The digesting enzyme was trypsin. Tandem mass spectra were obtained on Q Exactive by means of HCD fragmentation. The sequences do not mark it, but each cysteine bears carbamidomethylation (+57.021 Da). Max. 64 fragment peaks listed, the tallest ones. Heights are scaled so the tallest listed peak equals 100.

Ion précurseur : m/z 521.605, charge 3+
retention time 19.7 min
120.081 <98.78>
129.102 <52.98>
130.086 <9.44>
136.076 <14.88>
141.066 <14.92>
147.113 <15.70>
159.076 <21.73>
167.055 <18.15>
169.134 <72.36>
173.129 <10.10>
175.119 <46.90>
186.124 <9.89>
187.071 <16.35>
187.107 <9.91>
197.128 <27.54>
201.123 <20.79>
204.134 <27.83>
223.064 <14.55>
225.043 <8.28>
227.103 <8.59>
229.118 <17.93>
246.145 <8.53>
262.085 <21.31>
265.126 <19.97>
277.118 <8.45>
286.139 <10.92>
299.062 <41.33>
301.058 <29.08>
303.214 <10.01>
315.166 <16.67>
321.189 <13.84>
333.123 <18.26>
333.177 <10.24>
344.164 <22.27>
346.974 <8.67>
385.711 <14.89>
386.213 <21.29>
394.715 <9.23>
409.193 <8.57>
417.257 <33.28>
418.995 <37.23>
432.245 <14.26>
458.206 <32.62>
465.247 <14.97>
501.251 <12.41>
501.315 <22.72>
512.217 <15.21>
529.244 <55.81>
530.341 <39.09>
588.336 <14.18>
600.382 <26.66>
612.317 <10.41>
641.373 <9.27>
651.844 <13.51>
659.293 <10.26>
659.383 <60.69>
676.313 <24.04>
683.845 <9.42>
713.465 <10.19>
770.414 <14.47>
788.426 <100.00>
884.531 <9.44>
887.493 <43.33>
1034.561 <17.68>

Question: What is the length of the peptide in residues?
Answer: 13 residues.

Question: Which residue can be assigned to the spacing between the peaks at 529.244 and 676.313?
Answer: That is a gap of 147.069, so it matches phenylalanine (F) (residue mass 147.068).

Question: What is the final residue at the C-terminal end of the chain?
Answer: Arginine (R).

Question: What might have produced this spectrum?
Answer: PVM(ox)NAFVEELNKR
Match probability: 0.99
Next best: none

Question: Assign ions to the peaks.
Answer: y1 = 175.119, y2 = 303.214, y3 = 417.257, y4 = 530.341, y5 = 659.383, y6 = 788.426, y6 2+ = 394.715, y7 = 887.493, y8 = 1034.561, y11 2+ = 683.845, b2 = 197.128, b3 = 344.164, b4 = 458.206, b5 = 529.244, b6 = 676.313, y5-H2O = 641.373, y5-H2O 2+ = 321.189, y6-H2O = 770.414, y6-H2O 2+ = 385.711, y11-CH4SO 2+ = 651.844, b5-CH4SO = 465.247, b5-NH3 = 512.217, b6-CH4SO = 612.317, a2 = 169.134, a5 = 501.251, internal VE-CO = 201.123, internal VE = 229.118, internal M(ox)N = 262.085, internal M(ox)NA = 333.123, Imm-F = 120.081

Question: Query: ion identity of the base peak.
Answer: Peak m/z 788.426 -> y6: the last 6 residues (EELNKR), charge 1+.

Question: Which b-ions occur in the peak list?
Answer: b2, b3, b4, b5 and b6.

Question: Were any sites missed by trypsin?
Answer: 1: after K12.